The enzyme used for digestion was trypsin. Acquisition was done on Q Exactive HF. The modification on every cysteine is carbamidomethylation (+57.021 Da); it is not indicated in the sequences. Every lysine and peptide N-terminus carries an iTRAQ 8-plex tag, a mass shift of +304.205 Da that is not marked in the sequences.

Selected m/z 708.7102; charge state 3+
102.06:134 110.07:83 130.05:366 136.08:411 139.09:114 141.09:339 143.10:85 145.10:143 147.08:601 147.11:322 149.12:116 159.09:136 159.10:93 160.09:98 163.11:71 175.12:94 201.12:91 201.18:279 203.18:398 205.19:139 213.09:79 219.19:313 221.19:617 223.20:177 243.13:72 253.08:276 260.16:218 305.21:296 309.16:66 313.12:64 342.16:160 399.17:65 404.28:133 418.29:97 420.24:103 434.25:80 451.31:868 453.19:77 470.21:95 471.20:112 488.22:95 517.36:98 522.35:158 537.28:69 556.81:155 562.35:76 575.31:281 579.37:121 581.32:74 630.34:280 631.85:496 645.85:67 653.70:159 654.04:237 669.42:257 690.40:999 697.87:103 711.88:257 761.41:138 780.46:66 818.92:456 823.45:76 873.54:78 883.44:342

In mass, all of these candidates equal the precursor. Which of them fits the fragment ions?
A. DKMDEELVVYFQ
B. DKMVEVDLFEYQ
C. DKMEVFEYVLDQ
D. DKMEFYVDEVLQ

D; DKMEFYVDEVLQ. Ion types: b and y; matched: 2 for A, 2 for B, 3 for C and 9 for D.

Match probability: 0.99
What each peak is: y1 147.08; y2 260.16; b1 420.24; b4++ 556.81; b5++ 630.34; b6++ 711.88; b7++ 761.41; b8++ 818.92; b9++ 883.44; y1-NH3 130.05; y2-NH3 243.13; immonium E 102.06; immonium Y 136.08